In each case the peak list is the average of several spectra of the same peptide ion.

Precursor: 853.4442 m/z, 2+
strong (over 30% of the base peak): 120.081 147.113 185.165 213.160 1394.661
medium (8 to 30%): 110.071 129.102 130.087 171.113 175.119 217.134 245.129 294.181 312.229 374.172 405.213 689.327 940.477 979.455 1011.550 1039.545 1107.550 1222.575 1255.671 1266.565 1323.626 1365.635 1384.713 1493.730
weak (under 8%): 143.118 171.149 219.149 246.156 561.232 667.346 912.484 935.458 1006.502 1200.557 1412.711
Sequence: LVVATDTAFVPFEFK + a sodium ion in place of a proton (+21.982 Da) (site open), 99%
Source protein: Glutamine-binding periplasmic protein (glnH, P0AEQ3)
Residues: 27-41
Taxon: Escherichia coli
Assigned peaks: 147.113 = y1, 294.181 = y2, 667.346 = y5, 1222.575 = y10, 1323.626 = y11, 1394.661 = y12, 1493.730 = y13, 213.160 = b2, 312.229 = b3, 940.477 = b9, 1039.545 = b10, 1412.711 = b13, 129.102 = y1-18, 130.087 = y1-17, 405.213 = y3-18, 689.327 = y12-17^2, 185.165 = a2, 912.484 = a9, 1011.550 = a10, 1384.713 = a13, 143.118 = int VA-28, 171.113 = int VA, 217.134 = int PF-28, 245.129 = int PF, 374.172 = int PFE, 120.081 = F immonium

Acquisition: The specimen is from Escherichia coli. Fragmentation method: HCD.